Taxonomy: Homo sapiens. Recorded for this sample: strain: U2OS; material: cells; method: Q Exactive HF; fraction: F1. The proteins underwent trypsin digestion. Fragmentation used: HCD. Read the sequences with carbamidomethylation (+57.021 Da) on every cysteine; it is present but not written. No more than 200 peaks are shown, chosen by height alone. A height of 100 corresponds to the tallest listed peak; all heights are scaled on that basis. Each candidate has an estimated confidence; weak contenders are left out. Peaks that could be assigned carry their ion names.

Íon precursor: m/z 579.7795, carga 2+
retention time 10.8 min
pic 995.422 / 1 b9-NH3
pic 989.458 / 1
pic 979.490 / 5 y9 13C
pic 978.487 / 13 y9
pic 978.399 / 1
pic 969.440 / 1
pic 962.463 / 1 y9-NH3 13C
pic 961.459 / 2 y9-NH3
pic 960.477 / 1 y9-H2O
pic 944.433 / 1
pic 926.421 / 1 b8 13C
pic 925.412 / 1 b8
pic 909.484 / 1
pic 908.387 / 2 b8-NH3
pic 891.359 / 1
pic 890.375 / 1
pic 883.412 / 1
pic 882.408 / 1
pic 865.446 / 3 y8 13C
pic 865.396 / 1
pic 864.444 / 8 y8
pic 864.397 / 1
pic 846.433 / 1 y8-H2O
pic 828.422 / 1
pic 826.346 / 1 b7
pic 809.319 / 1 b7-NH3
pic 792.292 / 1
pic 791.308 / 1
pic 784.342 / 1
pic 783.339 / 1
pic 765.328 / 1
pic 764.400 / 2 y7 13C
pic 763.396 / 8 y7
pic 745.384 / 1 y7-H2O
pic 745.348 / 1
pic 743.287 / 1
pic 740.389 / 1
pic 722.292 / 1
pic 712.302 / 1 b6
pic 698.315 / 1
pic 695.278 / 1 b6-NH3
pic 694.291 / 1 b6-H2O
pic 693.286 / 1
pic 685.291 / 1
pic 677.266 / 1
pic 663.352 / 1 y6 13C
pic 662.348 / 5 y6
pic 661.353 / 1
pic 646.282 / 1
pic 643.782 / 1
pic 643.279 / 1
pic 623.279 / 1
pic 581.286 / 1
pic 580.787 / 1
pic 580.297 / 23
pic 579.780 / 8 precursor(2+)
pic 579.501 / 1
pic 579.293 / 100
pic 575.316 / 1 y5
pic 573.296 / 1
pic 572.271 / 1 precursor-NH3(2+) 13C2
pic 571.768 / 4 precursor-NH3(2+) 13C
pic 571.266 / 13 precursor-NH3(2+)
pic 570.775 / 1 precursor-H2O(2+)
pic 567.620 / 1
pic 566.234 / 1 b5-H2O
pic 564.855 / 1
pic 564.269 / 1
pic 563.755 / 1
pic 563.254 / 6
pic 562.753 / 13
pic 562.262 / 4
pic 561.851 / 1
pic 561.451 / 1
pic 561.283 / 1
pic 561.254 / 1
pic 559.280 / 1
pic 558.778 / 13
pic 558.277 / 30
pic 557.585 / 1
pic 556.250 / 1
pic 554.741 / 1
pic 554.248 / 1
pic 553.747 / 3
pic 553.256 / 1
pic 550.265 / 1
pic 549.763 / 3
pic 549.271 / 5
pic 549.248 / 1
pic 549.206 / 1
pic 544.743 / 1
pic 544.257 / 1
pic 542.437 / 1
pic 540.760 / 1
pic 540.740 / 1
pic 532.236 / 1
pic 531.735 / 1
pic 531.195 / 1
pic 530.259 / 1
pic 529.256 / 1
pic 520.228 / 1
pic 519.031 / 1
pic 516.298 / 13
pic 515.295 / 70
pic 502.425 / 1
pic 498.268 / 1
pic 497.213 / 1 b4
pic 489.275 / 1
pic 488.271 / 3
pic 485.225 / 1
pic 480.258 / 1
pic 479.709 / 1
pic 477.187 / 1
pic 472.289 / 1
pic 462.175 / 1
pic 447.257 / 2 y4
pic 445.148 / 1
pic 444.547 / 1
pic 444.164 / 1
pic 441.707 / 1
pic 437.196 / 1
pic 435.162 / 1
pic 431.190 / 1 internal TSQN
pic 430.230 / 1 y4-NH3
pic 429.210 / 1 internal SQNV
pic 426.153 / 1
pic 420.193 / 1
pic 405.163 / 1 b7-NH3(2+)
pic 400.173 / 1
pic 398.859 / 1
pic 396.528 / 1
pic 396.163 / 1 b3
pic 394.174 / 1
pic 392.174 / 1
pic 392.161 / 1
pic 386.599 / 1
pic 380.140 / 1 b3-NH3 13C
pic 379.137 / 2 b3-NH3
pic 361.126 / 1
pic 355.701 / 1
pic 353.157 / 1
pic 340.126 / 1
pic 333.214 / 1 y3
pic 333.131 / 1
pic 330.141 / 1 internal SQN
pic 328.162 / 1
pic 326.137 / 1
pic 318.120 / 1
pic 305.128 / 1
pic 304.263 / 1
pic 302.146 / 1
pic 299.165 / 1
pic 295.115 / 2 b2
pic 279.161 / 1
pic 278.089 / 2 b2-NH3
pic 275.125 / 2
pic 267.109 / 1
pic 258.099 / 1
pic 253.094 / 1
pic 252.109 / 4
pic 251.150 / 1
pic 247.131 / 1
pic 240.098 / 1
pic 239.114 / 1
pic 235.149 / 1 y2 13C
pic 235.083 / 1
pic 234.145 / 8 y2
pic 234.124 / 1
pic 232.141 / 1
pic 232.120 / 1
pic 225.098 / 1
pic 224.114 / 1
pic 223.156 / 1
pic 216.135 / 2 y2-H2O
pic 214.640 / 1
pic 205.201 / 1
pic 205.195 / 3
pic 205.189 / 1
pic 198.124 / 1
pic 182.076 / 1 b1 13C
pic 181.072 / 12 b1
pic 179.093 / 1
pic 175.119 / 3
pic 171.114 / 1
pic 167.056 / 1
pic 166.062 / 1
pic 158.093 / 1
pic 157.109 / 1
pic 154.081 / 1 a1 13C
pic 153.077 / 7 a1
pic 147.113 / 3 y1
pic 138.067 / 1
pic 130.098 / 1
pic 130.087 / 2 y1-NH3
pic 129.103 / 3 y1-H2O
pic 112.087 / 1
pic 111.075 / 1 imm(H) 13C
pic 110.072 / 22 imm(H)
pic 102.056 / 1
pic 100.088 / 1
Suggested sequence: (+43.01)-HNTTSQNVSK
Estimated confidence: 99%
Modifications: carbamylation on the N-terminus
Precursor mass error: +1.7 ppm
Explained intensity: 31%
Protein: RNA-binding protein 33 (RBM33, Q96EV2)
Location: 683-692
Measured neutral mass: 1157.544 Da